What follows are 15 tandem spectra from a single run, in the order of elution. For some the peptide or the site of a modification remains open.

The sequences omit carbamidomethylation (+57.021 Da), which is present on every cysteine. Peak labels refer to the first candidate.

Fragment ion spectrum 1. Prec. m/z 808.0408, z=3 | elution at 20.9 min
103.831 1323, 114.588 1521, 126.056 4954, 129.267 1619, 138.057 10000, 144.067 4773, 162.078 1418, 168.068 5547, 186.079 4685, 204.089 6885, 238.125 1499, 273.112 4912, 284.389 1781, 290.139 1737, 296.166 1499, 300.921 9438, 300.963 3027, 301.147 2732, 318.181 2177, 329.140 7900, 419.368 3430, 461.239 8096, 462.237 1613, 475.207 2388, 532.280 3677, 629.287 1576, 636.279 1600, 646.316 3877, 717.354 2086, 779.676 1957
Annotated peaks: -
Suggested sequence: not identified

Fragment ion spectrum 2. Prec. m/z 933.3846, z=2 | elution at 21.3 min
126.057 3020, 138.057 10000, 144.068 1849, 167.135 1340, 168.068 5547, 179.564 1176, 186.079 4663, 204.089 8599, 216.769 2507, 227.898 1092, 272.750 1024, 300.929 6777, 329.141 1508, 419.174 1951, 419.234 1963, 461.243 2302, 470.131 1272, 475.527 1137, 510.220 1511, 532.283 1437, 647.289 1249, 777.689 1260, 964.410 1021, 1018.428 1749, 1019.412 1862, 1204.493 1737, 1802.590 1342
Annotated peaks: -
Suggested sequence: no peptide assigned

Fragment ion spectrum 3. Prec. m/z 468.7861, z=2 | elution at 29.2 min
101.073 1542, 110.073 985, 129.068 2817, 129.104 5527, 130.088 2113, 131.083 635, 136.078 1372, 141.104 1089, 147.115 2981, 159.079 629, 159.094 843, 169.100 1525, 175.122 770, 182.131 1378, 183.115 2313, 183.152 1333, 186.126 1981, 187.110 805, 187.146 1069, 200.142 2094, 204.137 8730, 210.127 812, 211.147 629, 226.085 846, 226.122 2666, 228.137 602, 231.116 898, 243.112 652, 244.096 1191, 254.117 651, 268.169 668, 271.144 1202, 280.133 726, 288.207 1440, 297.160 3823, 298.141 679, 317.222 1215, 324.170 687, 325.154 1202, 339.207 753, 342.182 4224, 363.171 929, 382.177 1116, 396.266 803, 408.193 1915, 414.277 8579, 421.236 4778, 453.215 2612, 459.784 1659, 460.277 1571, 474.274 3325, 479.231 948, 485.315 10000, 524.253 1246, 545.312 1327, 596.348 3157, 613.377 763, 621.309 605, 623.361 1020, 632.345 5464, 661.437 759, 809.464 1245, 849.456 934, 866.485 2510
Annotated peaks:
m/z 147.115: y1 +K
m/z 661.437: y6
m/z 130.088: y1-NH3
m/z 101.073: a1
Suggested sequence: QFTTALKK [very low, 25%]

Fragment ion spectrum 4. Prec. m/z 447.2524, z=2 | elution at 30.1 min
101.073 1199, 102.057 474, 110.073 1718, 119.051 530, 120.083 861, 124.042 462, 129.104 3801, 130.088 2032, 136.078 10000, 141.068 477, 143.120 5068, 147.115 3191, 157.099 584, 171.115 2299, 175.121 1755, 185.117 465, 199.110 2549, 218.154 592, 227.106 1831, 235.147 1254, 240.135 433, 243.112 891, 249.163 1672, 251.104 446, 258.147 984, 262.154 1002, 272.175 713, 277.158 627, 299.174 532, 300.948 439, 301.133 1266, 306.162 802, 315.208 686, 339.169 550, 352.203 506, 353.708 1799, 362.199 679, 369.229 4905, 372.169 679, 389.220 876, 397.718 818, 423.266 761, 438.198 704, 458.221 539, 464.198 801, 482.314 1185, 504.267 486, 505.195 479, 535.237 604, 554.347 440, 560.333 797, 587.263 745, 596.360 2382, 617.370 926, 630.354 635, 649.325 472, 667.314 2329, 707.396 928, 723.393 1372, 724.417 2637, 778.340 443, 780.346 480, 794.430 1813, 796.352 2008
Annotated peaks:
m/z 147.115: y1 +K
m/z 423.266: y3 +YL
m/z 723.393: y5 +YH
m/z 362.199: y5²⁺
m/z 794.430: y6 +A
m/z 397.718: y6²⁺
m/z 171.115: b2 +VA
m/z 129.104: y1-H2O
m/z 130.088: y1-NH3
m/z 143.120: a2
m/z 464.198: internal YHY
m/z 535.237: internal AYHY
m/z 110.073: immonium H
m/z 136.078: immonium Y
Suggested sequence: VAYHYLK [low, 60%]
Probable second peptide in the scan: AVQNLPPR (2+), giving y1 175.121, y2 272.175, b3 299.174, y3 369.229, y4 482.314, y5 596.360, y6 724.417

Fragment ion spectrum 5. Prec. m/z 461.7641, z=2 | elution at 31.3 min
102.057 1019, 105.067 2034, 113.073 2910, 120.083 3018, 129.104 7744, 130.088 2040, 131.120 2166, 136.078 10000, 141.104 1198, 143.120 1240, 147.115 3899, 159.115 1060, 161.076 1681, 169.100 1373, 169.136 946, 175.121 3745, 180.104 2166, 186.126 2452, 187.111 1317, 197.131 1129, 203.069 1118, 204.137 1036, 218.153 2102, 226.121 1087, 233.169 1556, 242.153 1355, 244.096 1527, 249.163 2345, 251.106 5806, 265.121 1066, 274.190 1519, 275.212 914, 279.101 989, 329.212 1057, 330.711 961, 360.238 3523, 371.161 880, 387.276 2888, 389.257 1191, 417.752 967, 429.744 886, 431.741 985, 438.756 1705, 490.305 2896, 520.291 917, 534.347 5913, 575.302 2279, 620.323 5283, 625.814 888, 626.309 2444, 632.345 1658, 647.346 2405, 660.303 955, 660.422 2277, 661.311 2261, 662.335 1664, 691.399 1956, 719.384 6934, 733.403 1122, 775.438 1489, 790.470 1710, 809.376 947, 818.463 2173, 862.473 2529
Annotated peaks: -
Suggested sequence: no confident match

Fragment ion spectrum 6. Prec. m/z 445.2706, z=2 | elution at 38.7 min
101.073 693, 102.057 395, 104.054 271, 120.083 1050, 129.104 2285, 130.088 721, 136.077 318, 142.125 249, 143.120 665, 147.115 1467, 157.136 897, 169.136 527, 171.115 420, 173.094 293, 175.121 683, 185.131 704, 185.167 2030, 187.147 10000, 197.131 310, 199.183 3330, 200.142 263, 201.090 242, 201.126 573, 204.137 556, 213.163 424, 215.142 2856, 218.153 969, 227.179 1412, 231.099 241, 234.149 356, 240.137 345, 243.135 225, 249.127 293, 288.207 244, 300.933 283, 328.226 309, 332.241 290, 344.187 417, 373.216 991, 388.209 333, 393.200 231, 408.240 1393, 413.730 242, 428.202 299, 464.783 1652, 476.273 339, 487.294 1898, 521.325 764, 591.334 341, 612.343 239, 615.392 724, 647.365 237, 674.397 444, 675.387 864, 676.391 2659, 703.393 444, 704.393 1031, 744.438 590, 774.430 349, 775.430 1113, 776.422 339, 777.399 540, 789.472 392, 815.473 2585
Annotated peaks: -
Suggested sequence: not identified

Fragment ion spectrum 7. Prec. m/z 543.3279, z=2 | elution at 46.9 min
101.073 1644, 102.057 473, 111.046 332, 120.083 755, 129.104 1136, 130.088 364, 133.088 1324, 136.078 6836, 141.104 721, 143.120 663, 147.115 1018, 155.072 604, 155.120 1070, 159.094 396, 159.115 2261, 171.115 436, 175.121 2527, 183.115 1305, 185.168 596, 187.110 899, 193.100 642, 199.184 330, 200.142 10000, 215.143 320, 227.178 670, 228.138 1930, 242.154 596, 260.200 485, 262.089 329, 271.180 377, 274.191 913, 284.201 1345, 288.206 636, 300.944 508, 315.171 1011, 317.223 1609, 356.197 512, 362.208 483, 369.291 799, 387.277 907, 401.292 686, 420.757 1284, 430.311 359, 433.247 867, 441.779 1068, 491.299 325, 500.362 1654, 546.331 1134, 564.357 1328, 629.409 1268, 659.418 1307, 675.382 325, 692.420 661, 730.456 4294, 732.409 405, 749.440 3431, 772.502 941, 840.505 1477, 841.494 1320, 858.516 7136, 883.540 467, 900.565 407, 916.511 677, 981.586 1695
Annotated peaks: -
Suggested sequence: no peptide assigned

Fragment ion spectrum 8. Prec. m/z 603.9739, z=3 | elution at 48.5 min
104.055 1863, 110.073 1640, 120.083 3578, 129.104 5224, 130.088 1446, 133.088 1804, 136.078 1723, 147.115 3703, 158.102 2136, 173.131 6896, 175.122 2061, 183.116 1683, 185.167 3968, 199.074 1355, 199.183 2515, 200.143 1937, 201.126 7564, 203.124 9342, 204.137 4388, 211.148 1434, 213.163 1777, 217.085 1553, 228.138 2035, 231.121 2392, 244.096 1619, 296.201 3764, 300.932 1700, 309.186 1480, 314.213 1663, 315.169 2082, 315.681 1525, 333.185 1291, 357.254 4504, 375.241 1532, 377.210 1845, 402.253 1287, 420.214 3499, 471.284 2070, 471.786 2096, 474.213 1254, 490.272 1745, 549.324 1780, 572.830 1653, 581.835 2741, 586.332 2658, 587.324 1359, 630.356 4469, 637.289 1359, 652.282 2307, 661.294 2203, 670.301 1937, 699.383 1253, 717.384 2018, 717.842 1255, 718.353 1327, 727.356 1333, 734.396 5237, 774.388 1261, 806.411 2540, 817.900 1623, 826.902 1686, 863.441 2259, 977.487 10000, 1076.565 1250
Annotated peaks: -
Suggested sequence: no confident match

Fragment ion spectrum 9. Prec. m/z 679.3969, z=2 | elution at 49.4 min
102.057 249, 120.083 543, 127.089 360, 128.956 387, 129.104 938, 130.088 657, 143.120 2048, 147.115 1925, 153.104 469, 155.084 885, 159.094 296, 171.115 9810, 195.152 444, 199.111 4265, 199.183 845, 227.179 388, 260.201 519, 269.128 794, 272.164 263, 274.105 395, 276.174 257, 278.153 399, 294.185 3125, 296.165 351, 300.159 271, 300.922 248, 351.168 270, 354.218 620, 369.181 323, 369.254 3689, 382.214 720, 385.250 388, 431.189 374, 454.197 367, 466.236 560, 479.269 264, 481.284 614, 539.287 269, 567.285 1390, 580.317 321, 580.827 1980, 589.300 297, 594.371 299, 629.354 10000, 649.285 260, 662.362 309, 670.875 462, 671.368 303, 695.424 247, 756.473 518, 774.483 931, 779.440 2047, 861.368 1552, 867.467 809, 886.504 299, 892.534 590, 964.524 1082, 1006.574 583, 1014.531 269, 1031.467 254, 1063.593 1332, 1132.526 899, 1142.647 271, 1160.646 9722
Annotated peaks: -
Suggested sequence: unknown

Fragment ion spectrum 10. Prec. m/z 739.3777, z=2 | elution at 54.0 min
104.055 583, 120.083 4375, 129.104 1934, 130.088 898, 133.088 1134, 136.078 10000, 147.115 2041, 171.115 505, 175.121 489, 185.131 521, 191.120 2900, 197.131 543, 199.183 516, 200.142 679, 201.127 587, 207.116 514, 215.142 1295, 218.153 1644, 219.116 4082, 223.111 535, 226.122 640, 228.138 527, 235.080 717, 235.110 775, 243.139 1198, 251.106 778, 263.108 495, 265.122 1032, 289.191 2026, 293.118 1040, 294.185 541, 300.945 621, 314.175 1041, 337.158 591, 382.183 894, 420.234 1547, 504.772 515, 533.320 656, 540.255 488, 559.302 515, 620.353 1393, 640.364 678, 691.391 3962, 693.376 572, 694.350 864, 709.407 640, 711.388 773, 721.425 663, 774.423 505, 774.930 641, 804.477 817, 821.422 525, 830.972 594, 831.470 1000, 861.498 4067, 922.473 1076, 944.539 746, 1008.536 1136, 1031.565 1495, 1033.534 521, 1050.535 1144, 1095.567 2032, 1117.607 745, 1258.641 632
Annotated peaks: -
Suggested sequence: unknown

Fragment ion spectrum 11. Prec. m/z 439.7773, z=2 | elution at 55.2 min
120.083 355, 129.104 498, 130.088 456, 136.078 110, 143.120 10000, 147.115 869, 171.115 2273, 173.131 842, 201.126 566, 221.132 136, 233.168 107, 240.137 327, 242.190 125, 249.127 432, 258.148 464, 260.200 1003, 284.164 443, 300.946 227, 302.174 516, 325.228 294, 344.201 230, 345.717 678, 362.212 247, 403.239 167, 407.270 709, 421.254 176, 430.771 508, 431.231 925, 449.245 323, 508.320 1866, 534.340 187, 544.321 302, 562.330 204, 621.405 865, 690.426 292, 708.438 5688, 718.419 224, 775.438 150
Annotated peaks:
m/z 147.115: y1 +K
m/z 260.200: y2 +L
m/z 407.270: y3 +F
m/z 508.320: y4 +T
m/z 621.405: y5 +L
m/z 708.438: y6 +S
m/z 171.115: b2 +GL
m/z 258.148: b3 +S
m/z 129.104: y1-H2O
m/z 130.088: y1-NH3
m/z 242.190: y2-H2O
m/z 690.426: y6-H2O
m/z 345.717: y6-H2O²⁺
m/z 240.137: b3-H2O
m/z 143.120: a2
m/z 430.771: precursor-H2O²⁺
m/z 173.131: internal LS-CO
m/z 201.126: internal LS
m/z 221.132: internal TF-CO
m/z 249.127: internal TF
m/z 284.164: internal SLT-H2O
m/z 302.174: internal SLT
m/z 344.201: internal LTF-H2O
m/z 362.212: internal LTF
m/z 449.245: internal SLTF
m/z 120.083: immonium F
Suggested sequence: GLSLTFLK [high, 98%]
Chemical formula: C42H71N9O11 | Mass error: +14.5 ppm | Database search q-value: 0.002

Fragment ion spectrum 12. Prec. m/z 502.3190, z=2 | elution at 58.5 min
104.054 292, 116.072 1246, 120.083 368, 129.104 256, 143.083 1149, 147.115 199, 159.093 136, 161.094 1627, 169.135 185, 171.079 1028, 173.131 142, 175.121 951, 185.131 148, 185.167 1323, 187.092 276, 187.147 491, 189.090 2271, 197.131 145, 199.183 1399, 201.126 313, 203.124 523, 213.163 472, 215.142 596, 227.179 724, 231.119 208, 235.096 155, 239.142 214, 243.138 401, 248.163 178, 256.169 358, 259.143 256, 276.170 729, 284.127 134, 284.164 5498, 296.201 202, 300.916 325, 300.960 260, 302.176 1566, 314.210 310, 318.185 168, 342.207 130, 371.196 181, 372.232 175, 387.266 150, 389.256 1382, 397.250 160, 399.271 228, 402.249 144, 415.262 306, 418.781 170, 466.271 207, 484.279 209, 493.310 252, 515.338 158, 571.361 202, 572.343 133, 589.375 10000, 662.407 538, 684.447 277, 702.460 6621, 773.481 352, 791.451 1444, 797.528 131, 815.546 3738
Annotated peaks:
m/z 175.121: y1 +R
m/z 276.170: y2 +T
m/z 389.256: y3 +L
m/z 589.375: y5 +SI
m/z 702.460: y6 +L
m/z 815.546: y7 +L
m/z 189.090: b2 +ST
m/z 302.176: b3 +L
m/z 415.262: b4 +L
m/z 259.143: y2-NH3
m/z 372.232: y3-NH3
m/z 571.361: y5-H2O
m/z 572.343: y5-NH3
m/z 684.447: y6-H2O
m/z 797.528: y7-H2O
m/z 399.271: y7-H2O²⁺
m/z 171.079: b2-H2O
m/z 284.164: b3-H2O
m/z 397.250: b4-H2O
m/z 484.279: b5-H2O
m/z 161.094: a2
m/z 387.266: a4
m/z 493.310: precursor-H2O²⁺
m/z 173.131: internal LS-CO
m/z 187.147: internal TL-CO
m/z 197.131: internal TL-H2O
m/z 199.183: internal LL-CO
m/z 201.126: internal LS
m/z 215.142: internal TL
m/z 227.179: internal LL
m/z 296.201: internal LLS-H2O
m/z 314.210: internal LLS
Suggested sequence: STLLSILTR [fairly high, 95%]
Chemical formula: C44H82N12O14 | Mass error: +16.0 ppm | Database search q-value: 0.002
Probable second peptide in the scan: VIEFINIR (2+), giving b2 213.163, b3 342.207, y3 402.249, y4 515.338, y5 662.407, y6 791.451

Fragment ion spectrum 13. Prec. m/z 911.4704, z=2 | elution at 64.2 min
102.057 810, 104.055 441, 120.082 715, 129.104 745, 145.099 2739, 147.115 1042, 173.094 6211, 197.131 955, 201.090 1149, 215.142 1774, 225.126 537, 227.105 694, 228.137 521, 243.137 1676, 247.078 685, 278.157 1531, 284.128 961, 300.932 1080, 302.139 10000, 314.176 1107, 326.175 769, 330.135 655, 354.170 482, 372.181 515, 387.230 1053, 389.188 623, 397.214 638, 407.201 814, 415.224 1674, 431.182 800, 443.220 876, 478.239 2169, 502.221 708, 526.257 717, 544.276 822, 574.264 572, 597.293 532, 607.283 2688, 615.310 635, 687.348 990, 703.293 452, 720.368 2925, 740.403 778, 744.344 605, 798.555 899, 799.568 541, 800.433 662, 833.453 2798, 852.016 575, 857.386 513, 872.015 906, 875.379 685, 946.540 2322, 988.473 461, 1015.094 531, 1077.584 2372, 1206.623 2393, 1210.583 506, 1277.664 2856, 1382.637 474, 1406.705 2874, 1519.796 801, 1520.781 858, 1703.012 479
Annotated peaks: -
Suggested sequence: no confident match

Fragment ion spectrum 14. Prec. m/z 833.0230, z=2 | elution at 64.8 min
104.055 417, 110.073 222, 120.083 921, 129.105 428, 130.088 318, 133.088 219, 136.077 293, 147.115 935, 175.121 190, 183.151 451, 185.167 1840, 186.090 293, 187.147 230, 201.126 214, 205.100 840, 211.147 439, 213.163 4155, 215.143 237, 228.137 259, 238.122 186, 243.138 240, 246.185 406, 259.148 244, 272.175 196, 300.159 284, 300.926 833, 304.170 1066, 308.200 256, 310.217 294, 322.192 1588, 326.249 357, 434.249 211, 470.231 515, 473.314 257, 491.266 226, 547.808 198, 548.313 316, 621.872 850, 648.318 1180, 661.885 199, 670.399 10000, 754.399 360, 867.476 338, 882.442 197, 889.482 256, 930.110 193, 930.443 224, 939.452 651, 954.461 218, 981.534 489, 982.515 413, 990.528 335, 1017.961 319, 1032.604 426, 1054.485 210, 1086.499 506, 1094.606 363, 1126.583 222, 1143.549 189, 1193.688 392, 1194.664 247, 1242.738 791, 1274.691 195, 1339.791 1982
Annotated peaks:
m/z 147.115: y1 +K
m/z 246.185: y2 +V
m/z 473.314: y4 +NL
m/z 1032.604: y9
m/z 1242.738: y11 +PL
m/z 621.872: y11²⁺
m/z 1339.791: y12 +P
m/z 670.399: y12²⁺
m/z 213.163: b2 +IV
m/z 326.249: b3 +I
m/z 129.105: y1-H2O
m/z 130.088: y1-NH3
m/z 661.885: y12-NH3²⁺
m/z 185.167: a2
m/z 183.151: internal IP-CO
m/z 211.147: internal IP
m/z 228.137: internal IN
m/z 308.200: internal IPP
m/z 310.217: internal VIP
m/z 120.083: immonium F
Suggested sequence: IVIPPLGNQFINLVK [fairly high, 90%]
Chemical formula: C80H133N19O19 | Mass error: +17.4 ppm | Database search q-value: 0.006

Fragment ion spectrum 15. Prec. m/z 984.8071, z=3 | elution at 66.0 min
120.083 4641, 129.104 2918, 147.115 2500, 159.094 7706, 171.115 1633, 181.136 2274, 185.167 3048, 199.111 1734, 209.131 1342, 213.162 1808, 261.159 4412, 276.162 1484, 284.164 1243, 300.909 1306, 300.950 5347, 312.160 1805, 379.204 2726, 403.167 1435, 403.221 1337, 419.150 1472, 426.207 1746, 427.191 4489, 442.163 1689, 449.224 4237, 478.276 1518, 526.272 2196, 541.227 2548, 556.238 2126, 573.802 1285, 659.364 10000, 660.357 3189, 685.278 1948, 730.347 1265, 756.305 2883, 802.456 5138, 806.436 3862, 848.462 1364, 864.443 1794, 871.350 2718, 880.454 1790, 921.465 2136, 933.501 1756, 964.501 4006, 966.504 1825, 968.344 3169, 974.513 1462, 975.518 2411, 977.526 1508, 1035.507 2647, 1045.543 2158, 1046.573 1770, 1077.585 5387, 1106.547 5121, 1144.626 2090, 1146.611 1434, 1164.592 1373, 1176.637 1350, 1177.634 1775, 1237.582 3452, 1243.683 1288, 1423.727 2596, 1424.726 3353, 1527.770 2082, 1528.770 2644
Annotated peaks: -
Suggested sequence: unassigned

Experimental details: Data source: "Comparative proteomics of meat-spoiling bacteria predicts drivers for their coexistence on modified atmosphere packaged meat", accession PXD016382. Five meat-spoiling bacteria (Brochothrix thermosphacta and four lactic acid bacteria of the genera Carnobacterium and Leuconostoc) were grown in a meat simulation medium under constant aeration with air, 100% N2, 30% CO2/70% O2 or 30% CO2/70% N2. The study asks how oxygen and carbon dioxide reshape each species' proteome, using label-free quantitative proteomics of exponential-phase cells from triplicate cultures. Proteolysis was carried out with trypsin. Run on Q Exactive HF-X, fragmented with HCD.